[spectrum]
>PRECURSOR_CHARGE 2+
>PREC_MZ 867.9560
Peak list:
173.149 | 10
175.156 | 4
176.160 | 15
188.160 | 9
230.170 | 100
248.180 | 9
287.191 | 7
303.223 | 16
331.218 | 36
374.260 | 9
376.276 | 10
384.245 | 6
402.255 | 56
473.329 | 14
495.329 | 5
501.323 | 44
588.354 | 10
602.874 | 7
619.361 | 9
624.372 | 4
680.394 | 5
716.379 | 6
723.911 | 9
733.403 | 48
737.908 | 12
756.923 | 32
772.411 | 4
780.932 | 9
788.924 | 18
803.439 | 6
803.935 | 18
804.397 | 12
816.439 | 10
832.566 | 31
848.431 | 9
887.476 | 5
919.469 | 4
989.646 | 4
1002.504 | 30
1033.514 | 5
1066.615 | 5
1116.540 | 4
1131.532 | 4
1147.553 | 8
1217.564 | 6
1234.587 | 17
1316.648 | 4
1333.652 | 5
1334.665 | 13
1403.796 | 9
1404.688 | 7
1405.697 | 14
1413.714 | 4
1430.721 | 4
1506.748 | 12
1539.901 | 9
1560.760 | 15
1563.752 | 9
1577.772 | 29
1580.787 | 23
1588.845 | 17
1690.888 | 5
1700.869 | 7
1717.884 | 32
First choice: [TMT6plex]-TAVSNNADNK[TMT6plex]NE (high)
Modifications: a TMT 6/10/11-plex tag on the N-terminus and a TMT 6/10/11-plex tag on K10
Molecular formula: C65[13C]8H121N19[15N]2O27
Error: +1.4 ppm
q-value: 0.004
Measured neutral mass: 1733.897 Da
Labelled peaks: cleaved tag at 230.170; b2 at 402.255; y4 at 733.403; b3 at 501.323; b1 at 331.218; b8 at 1002.504; y9 at 1234.587; a1 at 303.223; a3 at 473.329; b6 at 816.439; b4 at 588.354; a2 at 374.260; y3 at 619.361; y5 at 848.431; y8 at 1147.553; y11 at 1404.688; y9-17 at 1217.564; b2-18 at 384.245; y4-17 at 716.379; y7 at 1033.514; b7 at 887.476; y10 at 1333.652; b9 at 1116.540; y6 at 919.469

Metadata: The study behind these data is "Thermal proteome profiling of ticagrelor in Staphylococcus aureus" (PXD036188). Species: Staphylococcus aureus. Conditions of this sample: tmt mix: ticagrelor doses and temperatures (2D thermal proteome profiling). The digest was prepared with trypsin. Instrument | Q Exactive.